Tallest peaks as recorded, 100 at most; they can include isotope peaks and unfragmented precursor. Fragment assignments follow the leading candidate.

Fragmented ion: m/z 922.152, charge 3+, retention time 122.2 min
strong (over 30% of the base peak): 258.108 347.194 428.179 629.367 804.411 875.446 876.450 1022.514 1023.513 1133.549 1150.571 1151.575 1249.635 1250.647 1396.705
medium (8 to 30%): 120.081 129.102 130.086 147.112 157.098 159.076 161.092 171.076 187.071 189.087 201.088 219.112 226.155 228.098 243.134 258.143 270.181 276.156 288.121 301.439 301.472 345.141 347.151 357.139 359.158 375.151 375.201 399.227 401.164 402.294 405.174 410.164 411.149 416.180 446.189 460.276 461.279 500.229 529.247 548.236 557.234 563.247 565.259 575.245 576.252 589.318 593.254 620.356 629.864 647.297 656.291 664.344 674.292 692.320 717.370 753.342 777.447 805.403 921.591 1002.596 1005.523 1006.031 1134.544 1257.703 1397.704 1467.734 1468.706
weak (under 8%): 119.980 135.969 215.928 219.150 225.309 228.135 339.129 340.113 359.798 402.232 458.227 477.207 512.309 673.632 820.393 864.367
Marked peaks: 147.112 [y1] | 777.447 [y7] | 1002.596 [y9] | 1257.703 [y12] | 629.367 [y12^2] | 1005.523 [y19^2] | 157.098 [b1] | 270.181 [b2] | 399.227 [b3] | 512.309 [b4] | 130.086 [y1-NH3] | 620.356 [y12-H2O^2] | 129.102 [a1] | 120.081 [immonium F] | 629.864 [y12^2 iso1] | 1006.031 [y19^2 iso1]
Top candidate: (+43.01)-LLELDQPPKADEDPGTPKPVSFTVK
Estimated confidence: 35%
Close rivals: another sequence or form - 65%

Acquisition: organism=Sus scrofa domesticus. The digesting enzyme was trypsin. Mass spectrometer: Q Exactive HF. Fragmentation method: HCD.